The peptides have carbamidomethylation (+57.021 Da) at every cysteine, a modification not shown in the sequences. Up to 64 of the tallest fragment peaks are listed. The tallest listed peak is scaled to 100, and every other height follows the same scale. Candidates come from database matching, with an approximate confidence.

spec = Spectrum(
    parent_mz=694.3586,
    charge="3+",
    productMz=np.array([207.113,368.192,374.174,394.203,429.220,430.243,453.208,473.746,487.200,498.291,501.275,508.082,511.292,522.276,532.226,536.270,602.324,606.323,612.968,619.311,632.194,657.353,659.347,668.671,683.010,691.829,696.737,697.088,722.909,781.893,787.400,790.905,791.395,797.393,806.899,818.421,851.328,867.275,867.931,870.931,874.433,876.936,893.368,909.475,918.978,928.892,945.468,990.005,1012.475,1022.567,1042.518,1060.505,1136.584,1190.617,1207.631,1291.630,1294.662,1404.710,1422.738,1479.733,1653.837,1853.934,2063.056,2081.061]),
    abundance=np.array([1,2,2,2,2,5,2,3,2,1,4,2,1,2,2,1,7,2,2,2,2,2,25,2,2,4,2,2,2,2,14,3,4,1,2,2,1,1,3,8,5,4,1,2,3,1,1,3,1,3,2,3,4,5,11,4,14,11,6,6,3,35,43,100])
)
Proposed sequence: NILEK[hydroxyisobutyryl]HSLDASQGTATGPR, 85%; else another sequence or form, 15%
Elemental formula: C87H145N27O32
Bond coverage: 11 of 18
Protein: Pyruvate dehydrogenase protein X component, mitochondrial (Pdhx, Q8BKZ9)
Position in protein: 190-208
Interpreted peaks: 2081.061 [parent]; 1853.934 [y17]; 659.347 [y7]; 1294.662 [b11]; 787.400 [y8]; 1404.710 [b12-H2O]; 1207.631 [b10]; 870.931 [y16++]; 602.324 [y6]; 1422.738 [b12]; 1479.733 [b13]; 430.243 [y4]; 1190.617 [b10-NH3]; 874.433 [y9]; 1136.584 [b9]; 876.936 [b16++]; 501.275 [y5]; 790.905 [b14++]; 867.931 [b16-H2O++]; 1060.505 [y11]; 453.208 [internal HSLD]; 781.893 [b14-H2O++]; 394.203 [y8++]; 945.468 [y10]; 797.393 [y15-H2O++]; 511.292 [b8++]; 207.113 [y4-NH3++]

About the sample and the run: Organism(s): Mus musculus. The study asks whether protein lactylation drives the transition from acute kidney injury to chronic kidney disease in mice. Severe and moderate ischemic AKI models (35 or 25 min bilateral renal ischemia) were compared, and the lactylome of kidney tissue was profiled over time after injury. Conditions of this sample: material: kidney. Digestion: trypsin. MS/MS acquired on timsTOF Pro. Charge deconvolution was applied to those fragments whose charge was readable.